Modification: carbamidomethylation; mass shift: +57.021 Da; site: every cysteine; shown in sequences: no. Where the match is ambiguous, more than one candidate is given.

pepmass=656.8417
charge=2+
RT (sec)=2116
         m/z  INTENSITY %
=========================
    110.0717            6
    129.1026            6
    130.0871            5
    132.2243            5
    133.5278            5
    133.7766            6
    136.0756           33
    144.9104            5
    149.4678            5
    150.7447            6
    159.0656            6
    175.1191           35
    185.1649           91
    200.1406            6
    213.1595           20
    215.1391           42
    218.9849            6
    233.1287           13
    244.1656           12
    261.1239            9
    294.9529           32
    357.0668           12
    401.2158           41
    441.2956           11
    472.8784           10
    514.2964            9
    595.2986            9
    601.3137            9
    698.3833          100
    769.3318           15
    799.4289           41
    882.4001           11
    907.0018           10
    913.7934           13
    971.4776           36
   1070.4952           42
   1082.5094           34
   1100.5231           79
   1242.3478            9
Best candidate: IVEGDTPSLPER
Confidence: secure, 99%
Other candidates: none
Modifications: none; Bonds covered: 7 of 11; Protein's organism: Homo sapiens; Stretches of unproven order: I1-V2, G4-D5, P7-S8, P10-E11
Labelled peaks: 175.1191 (y1), 185.1649 (a2), 213.1595 (b2), 401.2158 (y3), 514.2964 (y4), 698.3833 (y6), 799.4289 (y7), 971.4776 (y9), 1082.5094 (y10-H2O), 1100.5231 (y10)

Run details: This one is from Homo sapiens. For digestion, trypsin was used. The technique used to fragment the peptides was HCD.